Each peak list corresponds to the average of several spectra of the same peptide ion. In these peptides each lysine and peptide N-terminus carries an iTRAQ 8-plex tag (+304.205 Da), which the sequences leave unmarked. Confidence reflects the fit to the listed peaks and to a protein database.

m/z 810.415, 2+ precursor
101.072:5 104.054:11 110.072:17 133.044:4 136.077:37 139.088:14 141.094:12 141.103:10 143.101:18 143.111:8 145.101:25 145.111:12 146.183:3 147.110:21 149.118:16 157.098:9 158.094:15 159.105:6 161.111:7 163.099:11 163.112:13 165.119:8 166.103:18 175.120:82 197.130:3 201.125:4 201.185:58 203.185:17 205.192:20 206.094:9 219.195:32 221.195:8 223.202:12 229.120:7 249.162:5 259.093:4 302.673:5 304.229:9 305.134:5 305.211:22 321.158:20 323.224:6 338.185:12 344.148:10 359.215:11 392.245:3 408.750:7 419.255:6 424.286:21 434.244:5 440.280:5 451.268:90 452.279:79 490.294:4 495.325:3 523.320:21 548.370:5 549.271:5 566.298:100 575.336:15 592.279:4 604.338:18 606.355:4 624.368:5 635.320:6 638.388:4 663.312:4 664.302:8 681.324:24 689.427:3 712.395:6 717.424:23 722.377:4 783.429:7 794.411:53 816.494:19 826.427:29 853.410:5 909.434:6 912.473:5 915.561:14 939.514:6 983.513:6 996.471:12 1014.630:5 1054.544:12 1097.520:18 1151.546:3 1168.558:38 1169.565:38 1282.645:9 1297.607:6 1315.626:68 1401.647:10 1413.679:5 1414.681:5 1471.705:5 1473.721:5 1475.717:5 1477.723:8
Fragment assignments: 175.120 = y1 +R, 338.185 = y2 +Y, 451.268 = y3 +L, 566.298 = y4 +D, 681.324 = y5 +N(+0.98), 794.411 = y6 +L, 909.434 = y7 +D, 996.471 = y8 +S, 1097.520 = y9 +T, 549.271 = y9++, 1168.558 = y10 +A, 452.279 = b1 +F, 523.320 = b2 +A, 624.368 = b3 +T, 826.427 = b5 +SD, 939.514 = b6 +L, 1054.544 = b7 +N(+0.98), 1169.565 = b8 +D, 1282.645 = b9 +L, 158.094 = y1-NH3, 321.158 = y2-NH3, 434.244 = y3-NH3, 663.312 = y5-H2O, 664.302 = y5-NH3, 606.355 = b3-H2O, 1151.546 = b8-H2O, 424.286 = a1, 495.325 = a2, 201.125 = int DL-CO, 229.120 = int DL, 344.148 = int DLN(+0.98), 136.077 = immonium Y, 305.211 = intact tag
Sequence: FATSDLN(+0.98)DLYR
Reliability: 99%
Modified residues: deamidation on N7 | Intensity explained: 52% | Cleavages seen: 10 of 10 | Order taken from the database: none

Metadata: The sample originates from Escherichia coli. These are HCD spectra.